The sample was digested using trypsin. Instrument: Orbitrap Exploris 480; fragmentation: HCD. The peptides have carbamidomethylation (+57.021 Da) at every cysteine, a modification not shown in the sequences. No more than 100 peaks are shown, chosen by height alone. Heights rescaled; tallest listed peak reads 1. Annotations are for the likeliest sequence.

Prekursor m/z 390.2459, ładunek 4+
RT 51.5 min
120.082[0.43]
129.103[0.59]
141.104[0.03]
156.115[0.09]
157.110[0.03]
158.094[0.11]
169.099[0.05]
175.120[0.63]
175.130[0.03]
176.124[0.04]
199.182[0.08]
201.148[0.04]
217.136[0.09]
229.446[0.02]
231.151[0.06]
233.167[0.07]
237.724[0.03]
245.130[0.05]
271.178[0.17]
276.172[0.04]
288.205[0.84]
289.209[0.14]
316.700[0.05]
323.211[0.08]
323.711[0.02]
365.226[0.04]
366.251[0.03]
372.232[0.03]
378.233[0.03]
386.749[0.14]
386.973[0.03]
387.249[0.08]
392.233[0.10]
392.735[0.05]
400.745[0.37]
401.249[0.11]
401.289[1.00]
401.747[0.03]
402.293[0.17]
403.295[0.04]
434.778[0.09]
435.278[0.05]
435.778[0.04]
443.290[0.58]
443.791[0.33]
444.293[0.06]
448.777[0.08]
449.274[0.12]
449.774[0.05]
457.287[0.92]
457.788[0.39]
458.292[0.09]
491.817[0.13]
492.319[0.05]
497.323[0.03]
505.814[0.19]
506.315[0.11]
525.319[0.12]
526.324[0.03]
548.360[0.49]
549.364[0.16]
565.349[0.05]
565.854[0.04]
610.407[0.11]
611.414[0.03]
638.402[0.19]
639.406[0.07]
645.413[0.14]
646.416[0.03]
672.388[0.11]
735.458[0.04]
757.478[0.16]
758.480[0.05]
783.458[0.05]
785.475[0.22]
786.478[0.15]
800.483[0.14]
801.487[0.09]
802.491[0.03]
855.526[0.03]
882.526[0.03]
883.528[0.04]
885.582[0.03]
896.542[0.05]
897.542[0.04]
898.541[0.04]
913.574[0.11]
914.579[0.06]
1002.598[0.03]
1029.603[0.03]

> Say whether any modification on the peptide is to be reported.
Negative.

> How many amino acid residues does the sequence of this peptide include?
A total of 13 residues.

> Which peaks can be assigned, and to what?
y1 175.120 | y2 288.205 | y3 401.289 | y3++ 201.148 | y4 548.360 | y5 645.413 | y5++ 323.211 | b2 276.172 | b5++ 316.700 | b6++ 365.226 | b7 800.483 | b7++ 400.745 | b8 913.574 | b8++ 457.287 | b9++ 505.814 | y1-H2O 157.110 | y1-NH3 158.094 | y2-NH3 271.178 | b3-NH3 372.232 | b7-NH3 783.458 | b7-NH3++ 392.233 | b8-NH3 896.542 | b8-NH3++ 448.777 | int(PA-CO) 141.104 | int(PA) 169.099 | int(PF-CO) 217.136 | int(PF) 245.130 | immonium F 120.082 | y1 iso1 176.124 | y2 iso1 289.209 | y5++ iso1 323.711 | b7-NH3++ iso1 392.735 | b7++ iso1 401.249 | y3 iso1 402.293 | y3 iso2 403.295 | b8++ iso1 457.788 | b8++ iso2 458.292 | b9++ iso1 506.315 | y4 iso1 549.364 | y5 iso1 646.416 | b7 iso1 801.487 | b7 iso2 802.491 | b8-NH3 iso1 897.542 | b8-NH3 iso2 898.541 | b8 iso1 914.579

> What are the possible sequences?
KFLSRPALPFILR
Estimated probability: 0.99

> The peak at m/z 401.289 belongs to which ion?
Assignment for m/z 401.289: y3, i.e. the last 3 residues (ILR), charge 1+.

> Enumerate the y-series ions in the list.
y1, y2, y3, y4 and y5.